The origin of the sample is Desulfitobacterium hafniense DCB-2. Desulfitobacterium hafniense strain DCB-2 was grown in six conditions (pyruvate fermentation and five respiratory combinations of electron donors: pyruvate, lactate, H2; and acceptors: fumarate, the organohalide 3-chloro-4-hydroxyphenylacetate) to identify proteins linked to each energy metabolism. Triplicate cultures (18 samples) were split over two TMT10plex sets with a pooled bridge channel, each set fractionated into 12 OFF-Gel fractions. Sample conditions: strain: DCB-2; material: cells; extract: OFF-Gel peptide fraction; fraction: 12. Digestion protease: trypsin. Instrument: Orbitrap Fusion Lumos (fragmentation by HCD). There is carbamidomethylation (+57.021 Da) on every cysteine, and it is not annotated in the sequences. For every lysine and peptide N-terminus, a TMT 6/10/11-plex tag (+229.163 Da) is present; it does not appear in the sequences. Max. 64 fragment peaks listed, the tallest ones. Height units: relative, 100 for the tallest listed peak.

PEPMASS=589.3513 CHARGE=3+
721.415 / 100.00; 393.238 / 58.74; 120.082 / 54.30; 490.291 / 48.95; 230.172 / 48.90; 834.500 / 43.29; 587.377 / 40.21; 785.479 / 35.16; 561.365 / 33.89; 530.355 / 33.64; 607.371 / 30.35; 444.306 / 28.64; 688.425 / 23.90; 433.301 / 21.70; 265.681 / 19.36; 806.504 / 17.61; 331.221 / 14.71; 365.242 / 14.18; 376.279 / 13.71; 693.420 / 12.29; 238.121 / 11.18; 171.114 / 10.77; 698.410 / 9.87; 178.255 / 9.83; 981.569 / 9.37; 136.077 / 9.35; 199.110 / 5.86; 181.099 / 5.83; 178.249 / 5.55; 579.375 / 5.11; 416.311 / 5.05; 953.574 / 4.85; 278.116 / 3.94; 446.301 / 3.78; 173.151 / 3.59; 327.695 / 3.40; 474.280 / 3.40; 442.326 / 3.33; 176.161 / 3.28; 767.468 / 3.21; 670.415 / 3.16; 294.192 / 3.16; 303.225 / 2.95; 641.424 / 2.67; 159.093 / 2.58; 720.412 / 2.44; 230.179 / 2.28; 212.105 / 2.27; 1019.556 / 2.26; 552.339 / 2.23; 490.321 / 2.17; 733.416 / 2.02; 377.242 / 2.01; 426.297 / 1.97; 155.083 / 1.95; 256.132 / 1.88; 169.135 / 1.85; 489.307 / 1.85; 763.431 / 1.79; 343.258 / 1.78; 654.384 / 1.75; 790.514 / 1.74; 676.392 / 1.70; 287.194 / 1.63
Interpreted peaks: y1+ +K (376.279), y2+ +G (433.301), y3+ +P (530.355), y3++ (265.681), y4+ +G (587.377), y4++ (294.192), y5+ +T (688.425), y6+ +P (785.479), b1+ +T (331.221), b2+ +I (444.306), b3+ +Y (607.371), b4+ +N (721.415), b5+ +L (834.500), b6+ +F (981.569), y5-H2O+ (670.415), y6-H2O+ (767.468), b2-H2O+ (426.297), a1+ (303.225), a2+ (416.311), a3+ (579.375), a4+ (693.420), a5+ (806.504), a6+ (953.574), int. GP (155.083), int. PT-CO (171.114), int. PT-H2O (181.099), int. PT (199.110), int. GPG (212.105), int. PTG-H2O (238.121), int. PTG (256.132), int. YN (278.116), immonium F (120.082), immonium Y (136.077), intact tag (230.172)
Call: TIYNLFPTGPGK
ID confidence: 0.99
Mods: only the fixed ones
Formula: C78[13C]8H134N16[15N]2O21
Monoisotopic mass: 1765.0180 Da
Matched intensity: 73%
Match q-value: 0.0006
Source protein: Sulfur relay protein, TusE/DsrC/DsvC family (Dhaf_0261, B8G0R0)
Position in protein: 79-90
Species: Desulfitobacterium hafniense
Order not fixed by the main ion series: none